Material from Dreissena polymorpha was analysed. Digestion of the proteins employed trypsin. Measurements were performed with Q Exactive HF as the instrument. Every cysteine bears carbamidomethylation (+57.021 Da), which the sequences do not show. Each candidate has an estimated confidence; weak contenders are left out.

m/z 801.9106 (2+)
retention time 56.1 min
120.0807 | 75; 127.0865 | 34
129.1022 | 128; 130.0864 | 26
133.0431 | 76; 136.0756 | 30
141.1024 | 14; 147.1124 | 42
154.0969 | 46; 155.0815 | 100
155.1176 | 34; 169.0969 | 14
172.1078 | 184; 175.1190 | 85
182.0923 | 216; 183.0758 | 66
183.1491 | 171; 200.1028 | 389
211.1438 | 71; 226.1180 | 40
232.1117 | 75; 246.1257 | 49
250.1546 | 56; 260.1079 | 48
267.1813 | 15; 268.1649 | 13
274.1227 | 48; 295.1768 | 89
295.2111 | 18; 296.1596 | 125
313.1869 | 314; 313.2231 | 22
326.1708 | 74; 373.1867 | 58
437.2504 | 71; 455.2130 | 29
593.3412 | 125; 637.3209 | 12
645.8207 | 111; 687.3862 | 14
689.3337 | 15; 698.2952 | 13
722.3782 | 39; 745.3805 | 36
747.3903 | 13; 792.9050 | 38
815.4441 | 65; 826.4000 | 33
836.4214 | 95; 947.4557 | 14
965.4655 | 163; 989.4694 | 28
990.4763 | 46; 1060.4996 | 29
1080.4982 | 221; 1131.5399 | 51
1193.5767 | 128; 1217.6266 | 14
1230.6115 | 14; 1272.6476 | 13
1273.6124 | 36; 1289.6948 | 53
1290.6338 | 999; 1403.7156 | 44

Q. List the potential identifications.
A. QAIPLDENEGVYVR (99%)

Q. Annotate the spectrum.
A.
Y immonium	136.0756
a2	172.1078
y1	175.1190
b2-H2O	182.0923
b2-NH3	183.0758
internal IP-CO	183.1491
b2	200.1028
internal IP	211.1438
b3-H2O	295.1768
b3-NH3	296.1596
b3	313.1869
internal PLD	326.1708
y3	437.2504
internal PLDE	455.2130
y5	593.3412
y11^2	645.8207
internal PLDENE	698.2952
y6	722.3782
precursor-H2O^2	792.9050
y7	836.4214
y8-H2O	947.4557
y8	965.4655
y9	1080.4982
y10	1193.5767
y11-NH3	1273.6124
y11	1290.6338
y12	1403.7156